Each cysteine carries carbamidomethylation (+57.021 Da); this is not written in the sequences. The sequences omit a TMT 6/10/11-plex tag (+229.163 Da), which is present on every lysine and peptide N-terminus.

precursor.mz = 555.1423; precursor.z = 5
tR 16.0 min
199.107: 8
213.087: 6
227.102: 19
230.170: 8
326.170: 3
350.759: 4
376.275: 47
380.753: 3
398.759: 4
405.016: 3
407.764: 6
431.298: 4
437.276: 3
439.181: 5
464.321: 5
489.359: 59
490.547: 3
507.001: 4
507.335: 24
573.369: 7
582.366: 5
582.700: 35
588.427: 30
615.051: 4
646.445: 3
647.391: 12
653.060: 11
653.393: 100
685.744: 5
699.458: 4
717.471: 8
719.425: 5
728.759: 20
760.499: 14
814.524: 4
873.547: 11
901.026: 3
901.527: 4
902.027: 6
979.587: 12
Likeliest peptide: IKPHKVEPEPDPEVLK [0.99]
Modifications: only the fixed ones
Elemental formula: C117[13C]16H219N25[15N]4O33
Explained intensity: 86%
Bonds covered: 11 of 15
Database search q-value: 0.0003
Protein's organism: Chaetomium thermophilum
Neutral mass: 2770.675 Da
Assigned peaks: 199.107 int EP-CO, 213.087 int PD, 227.102 int EP, 230.170 whole tag, 326.170 int VEP, 350.759 b2++, 376.275 y1+, 398.759 y5-H2O++, 407.764 y5++, 431.298 b5+++, 439.181 int PEPD, 464.321 b6+++, 489.359 y2+, 507.335 b7+++, 582.700 b9+++, 588.427 y3+, 615.051 b10+++, 646.445 b5++, 653.393 b11+++, 685.744 b12+++, 699.458 y4-H2O+, 717.471 y4+, 728.759 b13+++, 760.499 b7++, 814.524 y5+, 873.547 b9++, 979.587 b11++

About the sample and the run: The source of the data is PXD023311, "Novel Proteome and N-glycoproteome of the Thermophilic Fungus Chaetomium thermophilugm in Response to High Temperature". Sample organism: Thermochaetoides thermophila. Sample details: strain: CGMCC 3.17990; material: mycelium; medium: CCM medium; time: 3 days growth; temperature: 30, 50 and 55 °C mixed in one TMT set; fraction: 1. Protein digestion was performed with trypsin. Measured on Q Exactive Plus (HCD).